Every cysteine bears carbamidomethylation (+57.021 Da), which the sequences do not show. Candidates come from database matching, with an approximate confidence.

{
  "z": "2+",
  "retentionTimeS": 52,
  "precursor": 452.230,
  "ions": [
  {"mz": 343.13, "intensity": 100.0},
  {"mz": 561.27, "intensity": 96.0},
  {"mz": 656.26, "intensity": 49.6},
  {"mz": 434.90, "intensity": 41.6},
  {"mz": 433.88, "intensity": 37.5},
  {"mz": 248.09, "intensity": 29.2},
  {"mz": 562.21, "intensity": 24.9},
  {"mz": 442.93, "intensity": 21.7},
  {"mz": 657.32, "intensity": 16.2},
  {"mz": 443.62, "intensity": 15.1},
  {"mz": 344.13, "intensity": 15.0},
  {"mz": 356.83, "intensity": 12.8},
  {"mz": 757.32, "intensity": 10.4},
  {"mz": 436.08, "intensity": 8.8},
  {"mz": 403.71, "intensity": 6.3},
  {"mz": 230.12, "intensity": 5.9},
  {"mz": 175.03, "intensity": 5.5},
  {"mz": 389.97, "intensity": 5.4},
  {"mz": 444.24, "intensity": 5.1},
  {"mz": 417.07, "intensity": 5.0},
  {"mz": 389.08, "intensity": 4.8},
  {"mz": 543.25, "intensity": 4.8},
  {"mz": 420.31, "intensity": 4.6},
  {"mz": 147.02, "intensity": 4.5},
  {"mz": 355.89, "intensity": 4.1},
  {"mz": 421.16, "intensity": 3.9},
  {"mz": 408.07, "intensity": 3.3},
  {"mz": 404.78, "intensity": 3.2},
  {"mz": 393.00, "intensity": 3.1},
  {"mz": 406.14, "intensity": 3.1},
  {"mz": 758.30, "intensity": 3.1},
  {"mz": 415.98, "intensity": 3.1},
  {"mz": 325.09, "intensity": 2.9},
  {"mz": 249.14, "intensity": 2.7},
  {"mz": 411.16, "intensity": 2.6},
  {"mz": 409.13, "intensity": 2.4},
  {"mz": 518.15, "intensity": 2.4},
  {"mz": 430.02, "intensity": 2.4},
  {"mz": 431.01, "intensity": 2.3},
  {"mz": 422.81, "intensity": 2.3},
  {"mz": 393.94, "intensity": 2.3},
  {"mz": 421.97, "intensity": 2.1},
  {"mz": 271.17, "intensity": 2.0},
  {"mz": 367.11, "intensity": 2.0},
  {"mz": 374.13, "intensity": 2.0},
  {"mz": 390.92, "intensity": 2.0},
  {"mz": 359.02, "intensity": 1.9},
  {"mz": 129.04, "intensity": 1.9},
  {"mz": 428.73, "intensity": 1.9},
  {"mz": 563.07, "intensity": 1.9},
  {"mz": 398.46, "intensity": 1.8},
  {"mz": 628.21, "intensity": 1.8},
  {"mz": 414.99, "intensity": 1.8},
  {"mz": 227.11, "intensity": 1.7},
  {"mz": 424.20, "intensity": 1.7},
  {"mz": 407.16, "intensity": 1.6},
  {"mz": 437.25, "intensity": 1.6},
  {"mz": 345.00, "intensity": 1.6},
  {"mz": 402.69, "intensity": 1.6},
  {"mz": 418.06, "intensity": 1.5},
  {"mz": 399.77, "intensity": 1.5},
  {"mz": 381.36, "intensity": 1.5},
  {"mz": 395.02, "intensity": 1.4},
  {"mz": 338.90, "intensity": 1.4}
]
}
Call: RADPSETK
Probability: 0.99
Runners-up: none close
Mods: none
Molecular formula: C36H62N12O15
Monoisotopic mass: 902.4458 Da
Share of listed intensity explained: 60%
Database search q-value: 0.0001
Source protein: Smoothelin (Smtn, Q921U8)
Location: 287-294
Taxon: Mus musculus
Precursor neutral mass: 902.445 Da
Residues the ladder does not order: R1-D3, P4-E6
Fragment assignments: y1+ at 147.02 | y2-H2O+ at 230.12 | y2+ at 248.09 | b3-H2O+ at 325.09 | b3+ at 343.13 | precursor-H2O++ at 442.93 | y5-H2O+ at 543.25 | y5+ at 561.27 | y5+ isotope at 562.21 | b6+ at 656.26 | b6+ isotope at 657.32 | b7+ at 757.32 | b7+ isotope at 758.30

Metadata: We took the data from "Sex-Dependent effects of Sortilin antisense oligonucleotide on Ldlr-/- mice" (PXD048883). Organism: Mus musculus. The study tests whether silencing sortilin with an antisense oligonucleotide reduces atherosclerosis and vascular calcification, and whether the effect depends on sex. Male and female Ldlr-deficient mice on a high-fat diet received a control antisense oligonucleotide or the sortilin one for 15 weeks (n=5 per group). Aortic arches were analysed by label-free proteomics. Recorded for this sample: material: aortic arch; genotype: Ldlr knockout; medium: high-fat diet; time: 15 weeks of treatment; treatment: control antisense oligonucleotide (ASO-CT). Proteins were digested with trypsin. Fragmentation by CID; spectra measured on Orbitrap Fusion Lumos. MS2 resolution: low (0.5 m/z tolerance).